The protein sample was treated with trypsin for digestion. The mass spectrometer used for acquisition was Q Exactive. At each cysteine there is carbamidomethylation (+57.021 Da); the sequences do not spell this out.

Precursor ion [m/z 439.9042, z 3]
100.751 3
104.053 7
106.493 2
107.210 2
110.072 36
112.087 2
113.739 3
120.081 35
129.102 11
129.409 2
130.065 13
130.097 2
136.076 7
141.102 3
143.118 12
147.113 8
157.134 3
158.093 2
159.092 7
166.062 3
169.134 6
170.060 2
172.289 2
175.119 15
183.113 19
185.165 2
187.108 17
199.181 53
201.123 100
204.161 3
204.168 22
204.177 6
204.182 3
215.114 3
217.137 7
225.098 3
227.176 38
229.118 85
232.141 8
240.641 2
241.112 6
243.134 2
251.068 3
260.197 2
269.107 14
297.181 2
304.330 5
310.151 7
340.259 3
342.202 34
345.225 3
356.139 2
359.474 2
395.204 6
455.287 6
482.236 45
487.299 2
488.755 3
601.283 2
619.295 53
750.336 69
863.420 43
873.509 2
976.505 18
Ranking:
  IDILIMHSYGR	fair
  IDLLIMHSYGR	speculative
Leucine and isoleucine cannot be told apart here.
Observed mass: 1316.691 Da
Identified fragments for the first candidate:
y1 175.119
y2 232.141
y3 395.204
y4 482.236
y5 619.295
y5++ 310.151
y6 750.336
y7 863.420
y8 976.505
y8++ 488.755
b2 229.118
b3 342.202
b4 455.287
y1-NH3 158.093
y2-NH3 215.114
y5-H2O 601.283
a2 201.123
IL-CO internal 199.181
HS internal 225.098
IL internal 227.176
MH-CO internal 241.112
MH internal 269.107
ILI internal 340.259
MHS internal 356.139
imm M 104.053
imm H 110.072
imm R-NH3 112.087
imm Y 136.076